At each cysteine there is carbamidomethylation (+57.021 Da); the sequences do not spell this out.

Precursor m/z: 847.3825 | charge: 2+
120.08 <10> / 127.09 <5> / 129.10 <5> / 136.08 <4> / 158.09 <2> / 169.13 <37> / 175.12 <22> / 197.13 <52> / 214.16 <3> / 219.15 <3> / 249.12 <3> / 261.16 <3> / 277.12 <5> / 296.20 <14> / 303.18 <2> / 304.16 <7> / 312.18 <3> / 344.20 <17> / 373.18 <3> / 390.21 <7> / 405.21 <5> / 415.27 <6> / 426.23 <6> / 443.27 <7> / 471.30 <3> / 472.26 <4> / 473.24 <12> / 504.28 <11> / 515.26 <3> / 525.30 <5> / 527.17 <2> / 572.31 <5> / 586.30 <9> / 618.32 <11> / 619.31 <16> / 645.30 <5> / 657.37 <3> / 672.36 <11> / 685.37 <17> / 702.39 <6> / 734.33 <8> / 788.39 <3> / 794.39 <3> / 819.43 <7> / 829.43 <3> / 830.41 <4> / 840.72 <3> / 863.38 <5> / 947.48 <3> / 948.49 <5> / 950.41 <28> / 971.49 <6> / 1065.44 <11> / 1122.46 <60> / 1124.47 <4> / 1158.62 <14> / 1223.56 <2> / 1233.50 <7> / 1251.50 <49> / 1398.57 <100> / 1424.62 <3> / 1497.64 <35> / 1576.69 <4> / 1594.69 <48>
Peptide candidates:
* VPVFEGDSEDDVTER, probability 0.99
PTMs: none; Chemical formula: C71H108N18O30; Theoretical neutral mass: 1692.7479 Da; Error: +1.5 ppm; Backbone bonds with an ion: 14 of 14; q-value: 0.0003
What each peak is:
175.12: y1
304.16: y2
405.21: y3
504.28: y4
619.31: y5
734.33: y6
863.38: y7
950.41: y8
1065.44: y9
1122.46: y10
1251.50: y11
1398.57: y12
1497.64: y13
1594.69: y14
197.13: b2
296.20: b3
443.27: b4
572.31: b5
158.09: y1-NH3
1233.50: y11-H2O
1576.69: y14-H2O
169.13: a2
415.27: a4
249.12: int(FE-CO)
277.12: int(FE)
344.20: int(PVF)
473.24: int(PVFE)
120.08: imm(F)

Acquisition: Material from Enterobacter cloacae was analysed. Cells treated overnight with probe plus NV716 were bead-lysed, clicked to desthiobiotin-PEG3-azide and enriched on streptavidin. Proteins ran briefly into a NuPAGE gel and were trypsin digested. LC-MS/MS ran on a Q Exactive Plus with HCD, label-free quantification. Proteolysis was carried out with trypsin. What were the spectra measured on? Q Exactive Plus. These are deconvoluted peaks, so an ion of higher charge, the precursor included, can appear at its 1+ m/z.